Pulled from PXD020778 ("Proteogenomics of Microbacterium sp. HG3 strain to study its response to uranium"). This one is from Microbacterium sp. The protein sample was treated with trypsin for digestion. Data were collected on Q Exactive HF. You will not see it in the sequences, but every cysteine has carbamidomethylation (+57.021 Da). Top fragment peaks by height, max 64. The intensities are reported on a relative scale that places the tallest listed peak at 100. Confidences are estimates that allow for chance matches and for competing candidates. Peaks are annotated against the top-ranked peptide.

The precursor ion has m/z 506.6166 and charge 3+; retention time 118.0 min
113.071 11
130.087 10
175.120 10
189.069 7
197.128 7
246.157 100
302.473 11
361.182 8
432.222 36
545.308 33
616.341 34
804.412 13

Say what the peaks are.
m/z 175.120: y1 +R
m/z 246.157: y2 +A
m/z 361.182: y3 +D
m/z 432.222: y4 +A
m/z 545.308: y5 +L
m/z 616.341: y6 +A
m/z 804.412: y8 +GM
m/z 189.069: internal-GM

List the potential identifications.
1. TTITALLGMALADAR (99%)

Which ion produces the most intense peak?
Assignment for m/z 246.157: y2, i.e. the last 2 residues (AR), charge 1+.